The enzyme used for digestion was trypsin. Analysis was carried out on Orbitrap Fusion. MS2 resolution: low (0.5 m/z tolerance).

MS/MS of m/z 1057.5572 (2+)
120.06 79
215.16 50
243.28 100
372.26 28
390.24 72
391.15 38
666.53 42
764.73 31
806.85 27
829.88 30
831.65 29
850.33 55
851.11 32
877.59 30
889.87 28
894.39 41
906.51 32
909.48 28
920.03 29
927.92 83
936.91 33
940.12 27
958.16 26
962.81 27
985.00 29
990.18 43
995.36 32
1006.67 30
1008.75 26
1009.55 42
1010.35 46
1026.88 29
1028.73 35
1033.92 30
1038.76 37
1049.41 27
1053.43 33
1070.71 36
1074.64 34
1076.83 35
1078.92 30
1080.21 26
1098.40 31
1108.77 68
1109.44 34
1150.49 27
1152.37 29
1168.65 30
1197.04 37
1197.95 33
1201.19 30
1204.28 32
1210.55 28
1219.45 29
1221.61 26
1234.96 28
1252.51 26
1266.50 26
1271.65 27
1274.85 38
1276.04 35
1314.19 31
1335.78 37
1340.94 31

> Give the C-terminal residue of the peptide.
Lysine, symbol K.

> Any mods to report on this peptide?
No modification to report.

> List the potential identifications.
1. EIFLFENLVDLDDKYIK | 99%

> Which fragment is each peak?
imm(F) (120.06); a2 (215.16); b2 (243.28); b3-H2O (372.26); b3 (390.24); y5 (666.53); y13^2+ (806.85); y7 (894.39); b8 (1006.67); y8 (1009.55); p-NH3^2+ (1049.41); y9 (1108.77); y10 (1221.61); y11 (1335.78)

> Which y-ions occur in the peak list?
y5, y7, y8, y9, y10, y11 and y13.